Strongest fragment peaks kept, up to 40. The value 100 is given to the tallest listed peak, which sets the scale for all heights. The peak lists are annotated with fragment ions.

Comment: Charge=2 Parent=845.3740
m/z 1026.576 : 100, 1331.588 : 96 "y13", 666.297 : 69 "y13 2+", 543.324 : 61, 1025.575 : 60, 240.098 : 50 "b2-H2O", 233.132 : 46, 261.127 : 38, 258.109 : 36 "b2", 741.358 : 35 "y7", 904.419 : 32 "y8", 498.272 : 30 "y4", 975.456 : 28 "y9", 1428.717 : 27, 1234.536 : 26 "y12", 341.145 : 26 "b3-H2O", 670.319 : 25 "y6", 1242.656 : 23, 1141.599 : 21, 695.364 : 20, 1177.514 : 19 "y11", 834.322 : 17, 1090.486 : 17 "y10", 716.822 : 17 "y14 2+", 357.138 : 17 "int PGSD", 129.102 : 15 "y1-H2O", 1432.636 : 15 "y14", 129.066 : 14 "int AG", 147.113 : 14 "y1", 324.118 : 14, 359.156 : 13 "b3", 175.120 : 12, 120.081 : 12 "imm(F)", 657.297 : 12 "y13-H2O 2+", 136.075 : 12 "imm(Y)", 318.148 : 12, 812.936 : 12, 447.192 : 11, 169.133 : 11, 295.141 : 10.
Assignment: EQTPGSDAYAGDFGFK
Assignment confidence: confident
Mods: none; Monoisotopic mass: 1688.7318 Da; Bonds covered: 11 of 15; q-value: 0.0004; Order not shown by the fragments: E1-Q2, G11-D12, F13-F15

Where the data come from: The digesting enzyme was trypsin. Fragmentation by HCD.